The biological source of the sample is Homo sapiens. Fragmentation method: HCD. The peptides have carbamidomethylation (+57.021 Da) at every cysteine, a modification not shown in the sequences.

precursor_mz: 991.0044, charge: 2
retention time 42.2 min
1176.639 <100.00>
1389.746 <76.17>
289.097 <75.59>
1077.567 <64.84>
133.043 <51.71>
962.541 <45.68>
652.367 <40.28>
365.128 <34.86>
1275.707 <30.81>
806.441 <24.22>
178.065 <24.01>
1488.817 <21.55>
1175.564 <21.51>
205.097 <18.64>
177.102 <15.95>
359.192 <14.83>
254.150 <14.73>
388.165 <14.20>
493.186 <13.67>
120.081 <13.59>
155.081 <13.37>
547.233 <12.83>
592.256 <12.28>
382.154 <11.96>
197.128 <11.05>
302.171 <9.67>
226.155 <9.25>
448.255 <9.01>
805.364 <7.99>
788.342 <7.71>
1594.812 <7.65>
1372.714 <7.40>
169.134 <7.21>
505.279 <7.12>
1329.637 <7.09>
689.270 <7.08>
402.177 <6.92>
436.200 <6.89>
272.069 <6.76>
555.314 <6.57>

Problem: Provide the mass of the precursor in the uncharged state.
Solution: By the relation M = (m/z − 1.00728) × 2, M is 1979.994 Da.

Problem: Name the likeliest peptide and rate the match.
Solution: GFCQVNVVDRPGPPVGPVS
Match confidence: 0.99

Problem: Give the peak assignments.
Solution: 120.081 immonium F; 133.043 immonium C(cam); 155.081 internal PG; 169.134 internal PV-CO; 177.102 a(2); 197.128 internal PV; 205.097 b(2); 254.150 internal PVG; 289.097 internal CQ; 302.171 y(3); 359.192 y(4); 365.128 b(3); 388.165 internal CQV; 448.255 internal PGPPV; 493.186 b(4); 505.279 internal PGPPVG; 555.314 y(6); 592.256 b(5); 652.367 y(7); 689.270 b(6)-NH3; 788.342 b(7)-NH3; 805.364 b(7); 806.441 y(9); 962.541 y(10); 1077.567 y(11); 1175.564 b(10); 1176.639 y(12); 1275.707 y(13); 1329.637 b(12); 1372.714 y(14)-NH3; 1389.746 y(14); 1488.817 y(15)